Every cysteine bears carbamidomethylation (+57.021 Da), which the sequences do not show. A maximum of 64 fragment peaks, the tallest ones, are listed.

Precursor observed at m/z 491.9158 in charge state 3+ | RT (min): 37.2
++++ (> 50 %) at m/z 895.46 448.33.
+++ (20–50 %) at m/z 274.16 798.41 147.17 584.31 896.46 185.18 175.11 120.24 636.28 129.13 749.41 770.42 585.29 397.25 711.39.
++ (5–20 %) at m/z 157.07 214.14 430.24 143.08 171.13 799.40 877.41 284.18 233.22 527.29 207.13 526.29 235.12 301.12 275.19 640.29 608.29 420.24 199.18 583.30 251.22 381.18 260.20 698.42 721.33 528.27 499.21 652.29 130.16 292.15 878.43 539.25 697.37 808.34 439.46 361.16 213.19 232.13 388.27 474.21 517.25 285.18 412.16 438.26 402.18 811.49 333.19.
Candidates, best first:
#1 SSGSFLPSANEHLK, probability 99%
Mods: none | Intensity explained: 45% | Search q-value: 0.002 | Source protein: Glutaredoxin-3 (GLRX3, O76003) | Taxon: Homo sapiens | Measured neutral mass: 1472.726 Da | Specificity: one end was not made by the enzyme
What each peak is: [(129.13, "y(1)-H2O"), (147.17, "y(1)"), (157.07, "b(2)-H2O"), (175.11, "b(2)"), (199.18, "y(3)^2+"), (232.13, "b(3)"), (260.20, "y(2)"), (301.12, "b(4)-H2O"), (397.25, "y(3)"), (438.26, "a(5)"), (448.33, "y(8)^2+"), (526.29, "y(4)"), (539.25, "b(11)^2+"), (640.29, "y(5)"), (711.39, "y(6)"), (798.41, "y(7)"), (799.40, "y(7) isotope"), (895.46, "y(8)"), (896.46, "y(8) isotope")]

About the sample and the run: Sample from Homo sapiens. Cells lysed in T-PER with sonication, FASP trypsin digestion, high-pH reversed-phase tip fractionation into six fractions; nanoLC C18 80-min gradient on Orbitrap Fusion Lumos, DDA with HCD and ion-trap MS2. Sample conditions: run type: fraction series; strain: HCCLM3; material: cultured cells; health: hepatocellular carcinoma; medium: DMEM with 10% fetal bovine serum; extract: whole-cell lysate tryptic peptides, high-pH reversed-phase fractionated; fraction: 4. Enzymatic digestion was performed using trypsin. Fragment ions were generated by HCD. Fragments were measured at unit resolution, so match them within 0.5 m/z.